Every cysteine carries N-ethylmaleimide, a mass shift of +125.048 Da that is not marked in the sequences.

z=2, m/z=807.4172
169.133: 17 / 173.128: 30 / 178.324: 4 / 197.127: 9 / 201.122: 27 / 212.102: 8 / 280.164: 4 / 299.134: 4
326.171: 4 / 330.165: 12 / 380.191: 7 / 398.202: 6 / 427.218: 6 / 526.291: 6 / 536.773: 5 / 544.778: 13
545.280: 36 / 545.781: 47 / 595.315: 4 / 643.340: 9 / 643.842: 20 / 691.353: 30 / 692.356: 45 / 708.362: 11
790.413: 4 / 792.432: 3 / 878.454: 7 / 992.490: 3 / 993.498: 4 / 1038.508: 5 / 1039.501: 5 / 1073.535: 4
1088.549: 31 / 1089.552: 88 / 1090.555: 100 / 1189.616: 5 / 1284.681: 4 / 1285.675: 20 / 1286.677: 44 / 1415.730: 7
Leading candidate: TVEPVPNSVPFGSAGR
Confidence: 90%
Modified residues: none | Chemical formula: C71H112N20O23 | Calculated monoisotopic mass: 1612.8209 Da | Mass error: -0.7 ppm | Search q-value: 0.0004 | Observed mass: 1612.820 Da | Residues whose order the peaks leave open: T1-V2, P6-S8, P10-R16
Fragment ions: {"173.128": "a(2)", "201.122": "b(2)", "299.134": "PNS internal", "326.171": "VEP internal", "330.165": "b(3)", "398.202": "VPNS internal", "427.218": "b(4)", "526.291": "b(5)", "544.778": "y(11)^2", "691.353": "y(7)", "790.413": "y(8)", "1088.549": "y(11)", "1284.681": "y(13)"}

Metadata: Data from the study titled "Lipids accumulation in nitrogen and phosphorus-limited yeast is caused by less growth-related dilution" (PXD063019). Species listed for the study: Yarrowia lipolytica and Rhodotorula toruloides. The sample: strain: IFO0880; material: cells; method: label-free data-dependent acquisition, Orbitrap Fusion Lumos. The peptides result from digestion with trypsin. The data were collected using HCD fragmentation.